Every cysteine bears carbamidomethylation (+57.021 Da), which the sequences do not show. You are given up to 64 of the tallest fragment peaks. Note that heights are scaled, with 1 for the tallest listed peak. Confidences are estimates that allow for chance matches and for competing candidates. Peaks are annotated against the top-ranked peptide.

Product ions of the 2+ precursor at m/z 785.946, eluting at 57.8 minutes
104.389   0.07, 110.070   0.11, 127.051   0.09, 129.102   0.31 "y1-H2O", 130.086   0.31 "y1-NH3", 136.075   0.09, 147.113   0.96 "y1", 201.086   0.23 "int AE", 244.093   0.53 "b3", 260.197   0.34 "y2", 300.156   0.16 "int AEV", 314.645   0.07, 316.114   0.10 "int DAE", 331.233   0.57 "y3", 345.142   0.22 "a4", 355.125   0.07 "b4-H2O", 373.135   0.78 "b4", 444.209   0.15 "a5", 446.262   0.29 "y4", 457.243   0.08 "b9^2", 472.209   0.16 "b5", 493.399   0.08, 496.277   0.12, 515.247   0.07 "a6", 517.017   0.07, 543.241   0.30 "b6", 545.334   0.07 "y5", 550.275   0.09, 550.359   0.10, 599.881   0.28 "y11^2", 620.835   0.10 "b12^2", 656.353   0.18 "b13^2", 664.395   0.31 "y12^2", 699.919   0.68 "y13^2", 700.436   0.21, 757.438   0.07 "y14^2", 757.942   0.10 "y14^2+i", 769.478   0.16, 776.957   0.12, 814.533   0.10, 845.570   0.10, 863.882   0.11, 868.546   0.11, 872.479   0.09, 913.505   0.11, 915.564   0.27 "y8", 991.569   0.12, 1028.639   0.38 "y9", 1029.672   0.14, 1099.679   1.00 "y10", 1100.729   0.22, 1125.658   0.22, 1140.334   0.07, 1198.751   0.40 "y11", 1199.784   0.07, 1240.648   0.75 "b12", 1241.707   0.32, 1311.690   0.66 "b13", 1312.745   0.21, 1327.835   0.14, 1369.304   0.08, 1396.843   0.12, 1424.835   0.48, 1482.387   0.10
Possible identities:
1. GDAEVAITRLVDALK - 99%
Mods: none
Chemical formula: C68H119N19O23
Organism: Homo sapiens
Residues whose order the peaks leave open: T8-R9

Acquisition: Sample origin: Homo sapiens. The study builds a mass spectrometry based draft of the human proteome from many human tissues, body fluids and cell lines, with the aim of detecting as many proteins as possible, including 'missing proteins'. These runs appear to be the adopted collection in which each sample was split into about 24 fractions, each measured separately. The enzyme used for digestion was trypsin. Fragmentation type: HCD.